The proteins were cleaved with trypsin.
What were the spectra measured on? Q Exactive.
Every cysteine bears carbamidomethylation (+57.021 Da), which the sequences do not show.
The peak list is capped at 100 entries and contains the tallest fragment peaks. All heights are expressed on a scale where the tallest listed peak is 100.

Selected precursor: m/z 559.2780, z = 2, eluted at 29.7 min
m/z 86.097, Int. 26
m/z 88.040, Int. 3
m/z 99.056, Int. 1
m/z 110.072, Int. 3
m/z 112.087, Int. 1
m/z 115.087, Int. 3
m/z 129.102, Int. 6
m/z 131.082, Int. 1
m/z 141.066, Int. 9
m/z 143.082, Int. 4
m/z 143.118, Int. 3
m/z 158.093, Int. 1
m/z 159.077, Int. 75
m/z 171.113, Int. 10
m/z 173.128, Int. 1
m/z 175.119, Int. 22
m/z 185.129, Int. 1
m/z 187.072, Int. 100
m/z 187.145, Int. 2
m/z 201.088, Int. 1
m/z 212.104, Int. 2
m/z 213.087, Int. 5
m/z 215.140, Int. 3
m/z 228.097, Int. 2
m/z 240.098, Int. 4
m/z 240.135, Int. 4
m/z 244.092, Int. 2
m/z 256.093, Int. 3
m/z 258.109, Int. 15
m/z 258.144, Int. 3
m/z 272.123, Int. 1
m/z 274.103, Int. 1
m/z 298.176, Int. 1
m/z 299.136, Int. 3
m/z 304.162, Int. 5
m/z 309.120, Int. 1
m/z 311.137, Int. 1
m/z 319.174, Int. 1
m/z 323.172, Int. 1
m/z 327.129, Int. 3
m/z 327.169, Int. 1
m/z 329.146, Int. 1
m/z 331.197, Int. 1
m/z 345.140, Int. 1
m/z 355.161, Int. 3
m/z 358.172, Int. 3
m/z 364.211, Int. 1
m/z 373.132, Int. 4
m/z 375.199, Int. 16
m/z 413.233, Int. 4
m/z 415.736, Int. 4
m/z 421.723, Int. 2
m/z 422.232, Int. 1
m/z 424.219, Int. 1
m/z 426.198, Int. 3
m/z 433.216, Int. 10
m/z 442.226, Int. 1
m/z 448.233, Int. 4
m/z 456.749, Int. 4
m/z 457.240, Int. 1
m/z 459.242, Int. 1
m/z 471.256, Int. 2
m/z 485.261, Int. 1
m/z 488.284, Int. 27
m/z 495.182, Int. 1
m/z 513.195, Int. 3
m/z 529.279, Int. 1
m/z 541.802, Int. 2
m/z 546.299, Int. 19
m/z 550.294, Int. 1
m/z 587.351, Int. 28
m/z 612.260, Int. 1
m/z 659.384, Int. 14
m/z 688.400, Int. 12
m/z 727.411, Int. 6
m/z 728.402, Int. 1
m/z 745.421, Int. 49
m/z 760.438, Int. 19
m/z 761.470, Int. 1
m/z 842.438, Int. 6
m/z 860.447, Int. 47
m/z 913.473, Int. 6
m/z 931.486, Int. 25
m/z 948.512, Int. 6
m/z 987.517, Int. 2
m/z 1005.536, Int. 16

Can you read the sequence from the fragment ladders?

Neutral precursor mass: 1116.541 Da, from m/z 559.2780 at charge 2+.

y series read C-terminus first; origin at water plus a proton (19.018):
y1 175.119: +156.101 = R
y2 304.162: +129.043 = E
y3 375.199: +71.037 = A
y4 488.284: +113.085 = L/I
y5 587.351: +99.067 = V
y6 688.400: +101.049 = T
y7 745.421: +57.021 = G
y8 860.447: +115.026 = D
y9 931.486: +71.039 = A
Mass difference, last y ion to MH+: 186.06 = tentatively W, or A + D, or E + G, order unknown

b ions, from the N-terminus, starting at a proton (1.007):
b? 187.072: +186.065 = tentatively W, or A + D, or E + G, order unknown
b? 258.109: +71.037 = A
b? 373.132: +115.023 = D

Putting the steps together: <186.065>ADGTVLAER. This is not a full sequence. Each L may be isoleucine.

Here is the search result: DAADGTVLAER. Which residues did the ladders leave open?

186.065: DA, 186.064 by calculation
Total: 1116.541 Da calculated, 1116.541 Da from the precursor.

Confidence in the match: confident, 99%
Identified fragments: 86.097 = L/I immonium; 88.040 = a1; 112.087 = R-17 immonium; 115.087 = int(AA-28); 143.082 = int(AA); 158.093 = y1-17; 159.077 = a2; 175.119 = y1; 185.129 = int(LA); 187.072 = b2; 201.088 = int(AE); 240.098 = b3-18; 244.092 = int(ADG); 256.093 = int(DGT-18); 258.109 = b3; 274.103 = int(DGT); 304.162 = y2; 345.140 = a4; 358.172 = y3-17; 364.211 = y7-18^2; 373.132 = b4; 375.199 = y3; 421.723 = y8-18^2; 457.240 = y9-18^2; 471.256 = y4-17; 488.284 = y4; 513.195 = b6-18; 587.351 = y5; 612.260 = b7-18; 688.400 = y6; 727.411 = y7-18; 745.421 = y7; 842.438 = y8-18; 860.447 = y8; 913.473 = y9-18; 931.486 = y9
Another precursor seems to contribute: IGSTTLINSGR (2+), giving 171.113 = b2; 258.144 = b3; 319.174 = y3; 433.216 = y4; 546.299 = y5; 659.384 = y6; 948.512 = y9; 1005.536 = y10